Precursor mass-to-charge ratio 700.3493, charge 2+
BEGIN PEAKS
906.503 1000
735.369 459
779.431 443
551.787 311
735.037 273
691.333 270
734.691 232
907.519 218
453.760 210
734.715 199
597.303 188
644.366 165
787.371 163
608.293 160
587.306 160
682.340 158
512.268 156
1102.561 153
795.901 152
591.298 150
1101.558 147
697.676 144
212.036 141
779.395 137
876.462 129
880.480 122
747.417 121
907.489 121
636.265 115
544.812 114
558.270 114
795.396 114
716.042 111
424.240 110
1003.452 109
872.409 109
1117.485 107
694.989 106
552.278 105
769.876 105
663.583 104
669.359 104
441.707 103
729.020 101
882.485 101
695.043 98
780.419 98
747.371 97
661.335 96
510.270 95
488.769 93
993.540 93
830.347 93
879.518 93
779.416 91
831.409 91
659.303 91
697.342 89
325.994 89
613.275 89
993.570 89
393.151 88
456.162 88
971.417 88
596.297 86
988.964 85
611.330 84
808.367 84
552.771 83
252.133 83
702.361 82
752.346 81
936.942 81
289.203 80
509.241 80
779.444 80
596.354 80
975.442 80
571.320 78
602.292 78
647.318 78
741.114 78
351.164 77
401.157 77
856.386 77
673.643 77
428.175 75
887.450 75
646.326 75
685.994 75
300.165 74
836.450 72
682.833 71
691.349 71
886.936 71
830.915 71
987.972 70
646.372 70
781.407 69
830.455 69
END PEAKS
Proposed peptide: EPAPEETVC[+57.0215]VIR, probability 0.90
Modifications: carbamidomethylation on C9
Molecular formula: C59H98N16O21S
Bond coverage: 5 of 11
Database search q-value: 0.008
Taxon: Candidatus Lokiarchaeum
Order not fixed by the main ion series: E1-P2, P4-E5, V8-R12
Fragment annotation:
- 551.787: y9++
- 587.306: y10++
- 646.372: y5
- 691.349: precursor-H2O++
- 747.417: y6
- 876.462: y7
- 1102.561: y9

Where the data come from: The sample analysed here came from Candidatus Lokiarchaeum ossiferum. Sample details: material: formaldehyde-crosslinked cell lysate; treatment: anti-Lokiactin antibody pull-down; extract: immunoprecipitation, on-bead digest. Cleavage enzyme: trypsin. Measurements were performed with timsTOF HT as the instrument.